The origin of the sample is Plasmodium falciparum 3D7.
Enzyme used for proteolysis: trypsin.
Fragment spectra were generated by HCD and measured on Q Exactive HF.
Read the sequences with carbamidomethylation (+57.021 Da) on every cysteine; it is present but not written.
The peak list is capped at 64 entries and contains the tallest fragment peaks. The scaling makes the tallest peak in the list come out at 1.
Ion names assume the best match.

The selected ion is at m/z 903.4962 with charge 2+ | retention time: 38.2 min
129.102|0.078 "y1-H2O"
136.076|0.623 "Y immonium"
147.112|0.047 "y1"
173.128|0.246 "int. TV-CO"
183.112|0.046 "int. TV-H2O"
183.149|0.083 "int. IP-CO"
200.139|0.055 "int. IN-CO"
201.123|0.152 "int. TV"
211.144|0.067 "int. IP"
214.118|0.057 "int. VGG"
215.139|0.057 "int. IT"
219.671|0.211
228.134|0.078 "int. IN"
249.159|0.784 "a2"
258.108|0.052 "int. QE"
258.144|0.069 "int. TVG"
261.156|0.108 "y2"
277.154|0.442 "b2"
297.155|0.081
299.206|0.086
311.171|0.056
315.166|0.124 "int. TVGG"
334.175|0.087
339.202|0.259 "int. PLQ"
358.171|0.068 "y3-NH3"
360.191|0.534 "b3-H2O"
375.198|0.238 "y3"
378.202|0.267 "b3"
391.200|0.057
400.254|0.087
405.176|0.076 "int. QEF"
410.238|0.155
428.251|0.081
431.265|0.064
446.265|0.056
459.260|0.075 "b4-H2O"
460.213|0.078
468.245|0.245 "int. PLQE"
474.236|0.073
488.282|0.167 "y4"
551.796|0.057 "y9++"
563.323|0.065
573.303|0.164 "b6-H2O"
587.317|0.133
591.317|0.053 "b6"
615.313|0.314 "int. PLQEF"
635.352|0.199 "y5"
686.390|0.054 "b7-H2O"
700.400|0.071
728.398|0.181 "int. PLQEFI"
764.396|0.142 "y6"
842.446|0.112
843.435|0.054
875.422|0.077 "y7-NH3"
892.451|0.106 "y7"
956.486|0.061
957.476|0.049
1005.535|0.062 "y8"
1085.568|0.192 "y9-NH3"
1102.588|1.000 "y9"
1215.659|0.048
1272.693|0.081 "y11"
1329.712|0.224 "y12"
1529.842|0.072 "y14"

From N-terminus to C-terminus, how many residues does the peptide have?
Residue count: 16.

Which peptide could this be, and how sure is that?
YITVGGIPLQEFINNK [99%]

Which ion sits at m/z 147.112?
m/z 147.112 is assigned as y1, that is, the last residue (K), charge 1+.